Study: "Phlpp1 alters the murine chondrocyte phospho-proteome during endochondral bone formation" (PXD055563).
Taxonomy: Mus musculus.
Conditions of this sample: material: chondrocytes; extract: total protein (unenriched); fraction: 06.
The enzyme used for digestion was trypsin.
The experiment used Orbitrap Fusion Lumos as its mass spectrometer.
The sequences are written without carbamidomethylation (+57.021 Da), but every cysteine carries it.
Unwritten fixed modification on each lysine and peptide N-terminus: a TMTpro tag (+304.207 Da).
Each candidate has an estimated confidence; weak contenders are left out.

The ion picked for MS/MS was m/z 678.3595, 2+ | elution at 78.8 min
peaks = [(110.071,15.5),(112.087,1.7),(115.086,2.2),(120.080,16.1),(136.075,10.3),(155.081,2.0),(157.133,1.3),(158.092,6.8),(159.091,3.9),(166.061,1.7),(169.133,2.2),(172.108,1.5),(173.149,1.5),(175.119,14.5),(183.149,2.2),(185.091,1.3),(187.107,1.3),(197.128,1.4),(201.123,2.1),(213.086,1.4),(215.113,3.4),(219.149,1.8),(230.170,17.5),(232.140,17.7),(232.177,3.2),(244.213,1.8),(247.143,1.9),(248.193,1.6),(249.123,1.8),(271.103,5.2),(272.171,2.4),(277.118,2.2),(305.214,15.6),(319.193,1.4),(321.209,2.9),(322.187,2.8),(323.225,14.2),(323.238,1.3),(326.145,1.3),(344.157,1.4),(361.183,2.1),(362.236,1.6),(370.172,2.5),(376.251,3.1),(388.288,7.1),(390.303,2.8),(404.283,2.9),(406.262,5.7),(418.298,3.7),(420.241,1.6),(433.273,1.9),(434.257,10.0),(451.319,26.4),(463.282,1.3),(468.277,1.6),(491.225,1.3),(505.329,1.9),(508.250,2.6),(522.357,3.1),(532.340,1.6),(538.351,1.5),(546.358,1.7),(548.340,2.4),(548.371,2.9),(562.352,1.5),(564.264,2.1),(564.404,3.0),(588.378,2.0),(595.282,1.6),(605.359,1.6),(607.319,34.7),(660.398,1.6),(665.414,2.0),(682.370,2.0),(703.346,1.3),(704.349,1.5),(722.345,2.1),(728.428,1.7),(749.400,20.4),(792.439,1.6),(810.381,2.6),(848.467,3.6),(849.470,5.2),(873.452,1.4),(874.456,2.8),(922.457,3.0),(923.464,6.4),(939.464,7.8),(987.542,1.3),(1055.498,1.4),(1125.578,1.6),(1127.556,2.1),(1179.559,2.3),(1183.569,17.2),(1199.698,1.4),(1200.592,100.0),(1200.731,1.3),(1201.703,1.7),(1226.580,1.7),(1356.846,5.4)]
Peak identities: 607.319 (y(5)) | 749.400 (b(4)) | 232.140 (y(2)) | 120.080 (immonium F) | 305.214 (cleaved tag) | 175.119 (y(1)) | 434.257 (b(1)) | 158.092 (y(1)-NH3) | 406.262 (a(1)) | 848.467 (b(5)) | 215.113 (y(2)-NH3) | 922.457 (y(8)) | 508.250 (y(4)) | 722.345 (y(6)) | 361.183 (y(3)) | 112.087 (immonium R-NH3) | 344.157 (y(3)-NH3) | 491.225 (y(4)-NH3)
Putative peptide: EISDVFEGR
Match probability: 99%
Chemical formula: C53[13C]7H95N13[15N]2O20; Theoretical neutral mass: 1354.7053 Da; Matched intensity: 30%; Cleavages seen: 7 of 8; Taxon: Mus musculus; Precursor neutral mass: 1354.704 Da; Order taken from the database: I2-S3